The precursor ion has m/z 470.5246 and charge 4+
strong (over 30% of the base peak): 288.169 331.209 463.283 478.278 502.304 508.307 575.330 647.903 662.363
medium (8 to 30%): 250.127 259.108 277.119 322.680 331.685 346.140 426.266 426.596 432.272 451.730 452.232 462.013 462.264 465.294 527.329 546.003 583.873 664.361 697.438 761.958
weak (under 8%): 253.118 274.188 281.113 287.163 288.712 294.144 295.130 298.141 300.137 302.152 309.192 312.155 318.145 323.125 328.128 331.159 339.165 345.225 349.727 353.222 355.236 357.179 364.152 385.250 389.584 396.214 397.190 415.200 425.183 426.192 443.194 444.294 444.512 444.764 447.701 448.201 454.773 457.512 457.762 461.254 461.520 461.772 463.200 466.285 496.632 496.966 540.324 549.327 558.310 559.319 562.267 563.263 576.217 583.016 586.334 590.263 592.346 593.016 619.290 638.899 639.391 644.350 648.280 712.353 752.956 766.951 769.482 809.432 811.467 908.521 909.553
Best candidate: NEIEVQLKPLRDVVAR 99%
Mods: none; Molecular formula: C82H143N25O25; Mass error: +0.3 ppm; Backbone bonds with an ion: 10 of 15; Observed mass: 1878.069 Da
Annotation: 463.283 -> y8²⁺, 508.307 -> y13³⁺, 647.903 -> y11²⁺, 465.294 -> y12³⁺, 697.438 -> y12²⁺, 583.873 -> y10²⁺, 546.003 -> y14³⁺, 527.329 -> y9²⁺, 761.958 -> y13²⁺, 432.272 -> y11³⁺, 339.165 -> b3-H2O, 357.179 -> b3, 559.319 -> y5, 444.294 -> y4, 639.391 -> y11-NH3²⁺, 752.956 -> y13-H2O²⁺, 389.584 -> y10³⁺, 454.773 -> y8-NH3²⁺, 638.899 -> y11-H2O²⁺, 309.192 -> y8³⁺, 345.225 -> y3
Probably mixed in: EFSPFGVR (2+, m/z 469.74): 274.188 -> y2, 277.119 -> b2, 331.209 -> y3, 364.152 -> b3, 478.278 -> y4, 575.330 -> y5, 662.363 -> y6, 809.432 -> y7

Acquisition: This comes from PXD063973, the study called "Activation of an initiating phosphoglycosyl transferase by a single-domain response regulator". organism=Myxococcus xanthus DK 1622. The sample: strain: DK1622 background; material: cells. enzyme=trypsin. The fragmentation method was HCD, and the measurements were made on Orbitrap Exploris 480.